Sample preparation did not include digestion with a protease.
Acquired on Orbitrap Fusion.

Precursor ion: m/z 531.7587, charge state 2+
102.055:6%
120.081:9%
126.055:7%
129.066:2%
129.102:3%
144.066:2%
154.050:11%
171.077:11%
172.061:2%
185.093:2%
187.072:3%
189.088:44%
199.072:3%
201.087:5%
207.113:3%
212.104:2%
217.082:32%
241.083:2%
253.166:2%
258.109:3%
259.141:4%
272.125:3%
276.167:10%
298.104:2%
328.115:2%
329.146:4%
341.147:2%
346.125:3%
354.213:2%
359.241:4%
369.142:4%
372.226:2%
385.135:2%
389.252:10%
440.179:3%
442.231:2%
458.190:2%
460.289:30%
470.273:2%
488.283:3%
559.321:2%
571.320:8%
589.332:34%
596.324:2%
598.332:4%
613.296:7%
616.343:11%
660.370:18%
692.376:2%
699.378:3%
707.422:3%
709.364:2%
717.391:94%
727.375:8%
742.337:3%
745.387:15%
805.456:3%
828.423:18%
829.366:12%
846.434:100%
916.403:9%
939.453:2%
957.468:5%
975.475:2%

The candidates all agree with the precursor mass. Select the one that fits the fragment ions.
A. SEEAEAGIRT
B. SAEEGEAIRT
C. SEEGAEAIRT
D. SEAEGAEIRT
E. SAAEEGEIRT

C. For the b and y ions, the match counts are 7 for A, 5 for B, 10 for C, 6 for D and 3 for E.

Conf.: very high
Ion assignments:
ion	m/z
y8	846.434
y7	717.391
a2	189.088
y5	589.332
b2	217.082
y4	460.289
y6	660.370
y8-H2O	828.423
y2	276.167
y3	389.252
y5-H2O	571.320
y1-H2O	102.055
y9-H2O	957.468
internal AE	201.087
internal GAEA	329.146
y2-NH3	259.141
b2-H2O	199.072
internal AEA	272.125
internal EGA	258.109
b3	346.125
y7-H2O	699.378
internal EG	187.072
b3-H2O	328.115
internal EAIR	470.273
internal GA	129.066
b4-H2O	385.135
y9	975.475
y3-NH3	372.226